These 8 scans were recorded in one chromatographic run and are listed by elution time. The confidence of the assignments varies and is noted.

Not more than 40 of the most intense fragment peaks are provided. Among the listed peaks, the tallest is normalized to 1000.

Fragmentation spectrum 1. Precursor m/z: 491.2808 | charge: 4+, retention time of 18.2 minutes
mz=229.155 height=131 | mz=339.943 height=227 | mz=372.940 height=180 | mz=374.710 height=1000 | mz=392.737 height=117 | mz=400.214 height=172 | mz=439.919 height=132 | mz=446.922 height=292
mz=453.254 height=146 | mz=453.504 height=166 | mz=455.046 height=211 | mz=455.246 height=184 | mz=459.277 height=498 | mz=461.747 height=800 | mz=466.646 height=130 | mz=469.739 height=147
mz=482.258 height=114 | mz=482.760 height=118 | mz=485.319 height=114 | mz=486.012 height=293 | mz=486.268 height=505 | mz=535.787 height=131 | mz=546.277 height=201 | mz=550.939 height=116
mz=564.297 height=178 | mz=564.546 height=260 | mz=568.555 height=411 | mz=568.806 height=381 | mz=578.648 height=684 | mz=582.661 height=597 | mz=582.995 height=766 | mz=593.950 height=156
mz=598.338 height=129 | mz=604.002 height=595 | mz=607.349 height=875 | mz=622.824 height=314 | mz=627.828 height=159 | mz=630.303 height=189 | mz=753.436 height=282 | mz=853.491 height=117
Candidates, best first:
1. SKSLVEGKRLDTKC[Carbamidomethyl]RAL selected as M+1 (confidence 0.25)
2. LGPLPSSPTVGRAAAVVAAEV (confidence 0.05)
Peak labels (first sequence): y6++ 374.710, y11+++ 439.919, y15+++ 582.661, b11++ 607.349, b11-H2O++ 598.338, RLDT internal 486.268, y15+++ isotope 582.995

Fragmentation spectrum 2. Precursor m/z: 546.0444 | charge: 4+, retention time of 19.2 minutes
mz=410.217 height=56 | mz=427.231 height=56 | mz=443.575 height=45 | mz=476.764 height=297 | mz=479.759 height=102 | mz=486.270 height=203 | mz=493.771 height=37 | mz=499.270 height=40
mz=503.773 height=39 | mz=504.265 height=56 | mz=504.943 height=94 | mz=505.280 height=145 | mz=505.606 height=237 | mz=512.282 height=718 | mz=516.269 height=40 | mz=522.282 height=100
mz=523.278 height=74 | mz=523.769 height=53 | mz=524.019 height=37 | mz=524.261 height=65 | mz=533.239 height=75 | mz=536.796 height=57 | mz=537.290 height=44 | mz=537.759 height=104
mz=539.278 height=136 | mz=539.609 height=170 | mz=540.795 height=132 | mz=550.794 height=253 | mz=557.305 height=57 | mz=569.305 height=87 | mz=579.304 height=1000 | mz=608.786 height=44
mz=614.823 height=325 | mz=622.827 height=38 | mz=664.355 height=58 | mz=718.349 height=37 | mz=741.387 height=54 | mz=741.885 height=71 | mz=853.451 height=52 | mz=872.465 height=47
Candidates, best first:
1. ASLRADAPAVAGGGGGGAAAGAGKKAA selected as M+1 (confidence 0.90)
Protein: 3-beta hydroxysteroid dehydrogenase/isomerase domain-containing protein (CHLRE_12g518650v5, A8J664) | Taxon: Chlamydomonas reinhardtii
Peak labels: y13++ 493.771, y14++ 522.282, y15++ 550.794, y16++ 579.304, y17++ 614.823, y17+++ 410.217, y18++ 664.355, y20+++ 499.270, b9 853.451, b9++ 427.231, b10++ 476.764, b11++ 512.282, b12++ 540.795, b13++ 569.305, b11-NH3++ 503.773

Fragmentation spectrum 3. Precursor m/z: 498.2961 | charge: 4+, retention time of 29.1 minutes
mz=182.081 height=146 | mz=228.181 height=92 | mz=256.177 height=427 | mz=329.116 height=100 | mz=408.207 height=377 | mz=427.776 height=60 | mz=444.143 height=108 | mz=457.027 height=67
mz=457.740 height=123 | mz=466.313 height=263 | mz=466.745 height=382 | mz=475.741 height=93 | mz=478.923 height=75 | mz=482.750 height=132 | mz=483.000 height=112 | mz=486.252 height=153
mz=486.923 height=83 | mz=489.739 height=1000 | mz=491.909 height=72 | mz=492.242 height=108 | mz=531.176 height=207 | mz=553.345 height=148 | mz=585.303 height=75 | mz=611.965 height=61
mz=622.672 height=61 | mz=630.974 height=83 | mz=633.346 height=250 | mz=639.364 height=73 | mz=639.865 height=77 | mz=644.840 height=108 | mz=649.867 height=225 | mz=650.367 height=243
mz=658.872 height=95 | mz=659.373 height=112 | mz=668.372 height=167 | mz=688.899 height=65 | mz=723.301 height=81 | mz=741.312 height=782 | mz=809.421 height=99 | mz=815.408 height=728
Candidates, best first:
1. TRNKLVTEEVAAKVRKF selected as M+1 (confidence 0.50)
Peak labels: y11++ 639.364, y12++ 688.899, y11++ isotope 639.865

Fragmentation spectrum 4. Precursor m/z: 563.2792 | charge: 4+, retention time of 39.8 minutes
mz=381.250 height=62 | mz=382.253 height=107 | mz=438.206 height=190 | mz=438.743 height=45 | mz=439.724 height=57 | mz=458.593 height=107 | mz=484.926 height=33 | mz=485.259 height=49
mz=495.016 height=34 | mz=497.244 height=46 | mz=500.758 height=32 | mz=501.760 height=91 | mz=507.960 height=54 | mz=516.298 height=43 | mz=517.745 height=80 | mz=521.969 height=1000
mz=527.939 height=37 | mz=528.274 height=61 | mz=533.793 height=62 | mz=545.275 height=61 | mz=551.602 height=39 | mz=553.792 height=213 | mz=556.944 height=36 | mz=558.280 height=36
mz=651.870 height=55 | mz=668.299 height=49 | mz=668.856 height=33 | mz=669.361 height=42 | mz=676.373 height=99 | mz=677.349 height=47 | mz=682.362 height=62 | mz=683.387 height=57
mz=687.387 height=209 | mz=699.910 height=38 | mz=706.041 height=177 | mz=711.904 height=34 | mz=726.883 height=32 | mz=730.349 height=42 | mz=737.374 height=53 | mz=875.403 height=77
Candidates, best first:
1. TNAIHLAKNNFEVENERSY selected as M+1 (confidence 0.45)
Peak labels: y5 668.299, b12++ 677.349, b13++ 726.883, b13+++ 484.926, b14+++ 527.939, b13+++ isotope 485.259, b14+++ isotope 528.274

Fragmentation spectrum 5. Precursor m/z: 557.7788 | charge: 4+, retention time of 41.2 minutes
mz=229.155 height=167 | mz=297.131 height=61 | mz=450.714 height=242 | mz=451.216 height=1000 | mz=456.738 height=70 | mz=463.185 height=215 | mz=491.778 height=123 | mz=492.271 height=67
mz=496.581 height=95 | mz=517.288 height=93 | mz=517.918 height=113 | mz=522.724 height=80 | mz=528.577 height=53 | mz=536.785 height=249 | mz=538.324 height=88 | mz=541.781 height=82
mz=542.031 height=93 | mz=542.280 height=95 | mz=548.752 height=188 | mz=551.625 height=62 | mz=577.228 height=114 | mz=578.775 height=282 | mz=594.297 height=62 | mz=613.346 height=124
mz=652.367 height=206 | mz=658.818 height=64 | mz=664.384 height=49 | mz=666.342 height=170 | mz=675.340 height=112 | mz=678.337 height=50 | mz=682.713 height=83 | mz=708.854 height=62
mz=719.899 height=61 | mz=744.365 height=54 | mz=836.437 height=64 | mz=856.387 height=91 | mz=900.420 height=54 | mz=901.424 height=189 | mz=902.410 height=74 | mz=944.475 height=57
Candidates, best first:
1. C[Carbamidomethyl]KRPAAEVEDAKTM[Oxidation]IAVHW (confidence 0.90)
Protein: Fe-assimilating protein 1 (h43, Q9LD42) | Taxon: Chlamydomonas reinhardtii
Peak labels: y9++ 536.785, y10++ 594.297, y11++ 658.818, b4 542.280, b8++ 456.738, b10++ 578.775, b12++ 678.337, b18+++ 675.340, b6-H2O 666.342, p-CH4SO++++ 541.781, p-CH4SO++++ isotope 542.031

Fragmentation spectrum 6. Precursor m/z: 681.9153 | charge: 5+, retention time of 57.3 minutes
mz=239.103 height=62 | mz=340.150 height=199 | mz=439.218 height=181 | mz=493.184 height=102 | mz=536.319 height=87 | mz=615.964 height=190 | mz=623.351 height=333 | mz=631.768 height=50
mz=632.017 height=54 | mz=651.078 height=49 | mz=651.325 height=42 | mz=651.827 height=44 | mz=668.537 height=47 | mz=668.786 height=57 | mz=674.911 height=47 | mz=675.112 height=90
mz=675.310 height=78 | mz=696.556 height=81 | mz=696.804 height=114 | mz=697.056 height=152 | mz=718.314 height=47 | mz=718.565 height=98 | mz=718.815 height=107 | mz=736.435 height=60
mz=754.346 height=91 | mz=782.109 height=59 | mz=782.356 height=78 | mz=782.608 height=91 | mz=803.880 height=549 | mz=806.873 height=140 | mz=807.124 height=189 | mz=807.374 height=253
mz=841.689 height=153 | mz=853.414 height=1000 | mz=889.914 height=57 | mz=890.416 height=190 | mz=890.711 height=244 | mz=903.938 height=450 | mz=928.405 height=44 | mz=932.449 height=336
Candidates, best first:
1. ASAPRTEDC[Carbamidomethyl]VGC[Carbamidomethyl]KRC[Carbamidomethyl]ETAC[Carbamidomethyl]PTDFLSVRVY (confidence 0.60)
Peak labels: y4 536.319, y5 623.351, y6 736.435, b22+++ 841.689, b23+++ 890.711, b24+++ 928.405

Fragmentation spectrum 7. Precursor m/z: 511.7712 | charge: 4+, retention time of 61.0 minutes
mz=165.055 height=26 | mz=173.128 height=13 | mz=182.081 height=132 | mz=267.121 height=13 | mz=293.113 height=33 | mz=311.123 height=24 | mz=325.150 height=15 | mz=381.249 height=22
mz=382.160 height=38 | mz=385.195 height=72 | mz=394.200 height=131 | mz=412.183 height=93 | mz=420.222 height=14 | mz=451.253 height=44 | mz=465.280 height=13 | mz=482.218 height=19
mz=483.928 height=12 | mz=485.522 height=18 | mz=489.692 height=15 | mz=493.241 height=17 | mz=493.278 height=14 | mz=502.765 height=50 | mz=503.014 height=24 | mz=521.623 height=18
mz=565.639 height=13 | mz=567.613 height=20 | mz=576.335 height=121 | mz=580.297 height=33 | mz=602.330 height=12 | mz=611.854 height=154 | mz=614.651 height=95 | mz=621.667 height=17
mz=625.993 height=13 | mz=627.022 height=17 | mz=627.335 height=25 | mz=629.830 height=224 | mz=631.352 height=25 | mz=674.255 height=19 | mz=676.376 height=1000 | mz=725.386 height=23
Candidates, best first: not identified

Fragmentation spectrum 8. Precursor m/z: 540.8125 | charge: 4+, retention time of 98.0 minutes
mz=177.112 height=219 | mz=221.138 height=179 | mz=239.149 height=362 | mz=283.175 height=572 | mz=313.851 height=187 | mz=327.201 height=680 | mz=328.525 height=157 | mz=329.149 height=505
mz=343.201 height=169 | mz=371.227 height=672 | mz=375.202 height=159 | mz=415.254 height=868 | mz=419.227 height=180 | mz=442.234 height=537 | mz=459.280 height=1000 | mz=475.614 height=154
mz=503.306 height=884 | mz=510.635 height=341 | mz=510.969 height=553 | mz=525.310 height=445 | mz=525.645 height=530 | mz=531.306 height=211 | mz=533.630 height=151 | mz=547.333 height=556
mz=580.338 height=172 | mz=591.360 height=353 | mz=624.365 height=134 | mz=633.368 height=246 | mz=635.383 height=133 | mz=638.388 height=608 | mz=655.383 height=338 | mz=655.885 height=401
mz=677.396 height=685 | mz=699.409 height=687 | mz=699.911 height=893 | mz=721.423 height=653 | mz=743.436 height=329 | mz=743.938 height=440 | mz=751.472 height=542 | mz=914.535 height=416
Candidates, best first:
1. VDKLEWKKVRDQVAIHVP (confidence 0.60)
Peak labels: y6 635.383, b3 343.201, b11++ 699.409, b10-NH3++ 633.368, b11++ isotope 699.911

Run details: The sample material stems from Chlamydomonas reinhardtii. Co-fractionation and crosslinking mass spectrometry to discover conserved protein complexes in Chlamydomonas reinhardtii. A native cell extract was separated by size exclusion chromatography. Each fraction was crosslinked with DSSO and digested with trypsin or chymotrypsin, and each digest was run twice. enzyme=chymotrypsin. Instrument: Orbitrap Fusion Lumos (fragmentation by CID).